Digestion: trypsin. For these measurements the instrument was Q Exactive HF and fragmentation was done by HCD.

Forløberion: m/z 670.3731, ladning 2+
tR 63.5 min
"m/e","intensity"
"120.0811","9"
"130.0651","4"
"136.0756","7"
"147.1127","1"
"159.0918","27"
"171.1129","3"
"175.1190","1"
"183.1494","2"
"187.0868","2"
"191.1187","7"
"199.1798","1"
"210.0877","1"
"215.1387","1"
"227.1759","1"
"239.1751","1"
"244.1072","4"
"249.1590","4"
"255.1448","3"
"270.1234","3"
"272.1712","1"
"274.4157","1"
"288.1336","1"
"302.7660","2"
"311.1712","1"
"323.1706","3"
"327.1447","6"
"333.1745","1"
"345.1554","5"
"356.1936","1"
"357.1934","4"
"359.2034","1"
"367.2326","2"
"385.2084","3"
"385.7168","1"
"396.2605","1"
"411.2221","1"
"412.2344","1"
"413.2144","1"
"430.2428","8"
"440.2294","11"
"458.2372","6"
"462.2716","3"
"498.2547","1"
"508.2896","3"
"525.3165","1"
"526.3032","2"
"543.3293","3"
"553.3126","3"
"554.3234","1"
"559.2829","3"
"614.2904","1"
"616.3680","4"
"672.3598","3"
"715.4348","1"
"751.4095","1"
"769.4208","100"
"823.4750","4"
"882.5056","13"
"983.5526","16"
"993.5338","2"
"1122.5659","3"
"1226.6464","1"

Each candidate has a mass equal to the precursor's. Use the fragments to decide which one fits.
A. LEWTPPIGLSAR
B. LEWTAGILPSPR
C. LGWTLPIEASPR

C.

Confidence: confident
Assignments: 769.4208: y(7), 159.0918: Imm-W, 983.5526: y(9), 882.5056: y(8), 440.2294: b(4)-18, 430.2428: y(4), 327.1447: internal GWT-18, 458.2372: b(4), 345.1554: internal GWT, 357.1934: b(3), 244.1072: internal GW, 559.2829: y(5), 553.3126: b(5)-18, 672.3598: y(6), 171.1129: b(2), 270.1234: internal WT-18, 255.1448: y(2)-17, 272.1712: y(2), 359.2034: y(3), 175.1190: y(1), 751.4095: y(7)-18, 1226.6464: y(11), 215.1387: internal TL, 498.2547: internal PIEAS, 413.2144: y(4)-17, 411.2221: internal PIEA, 412.2344: y(4)-18, 288.1336: internal WT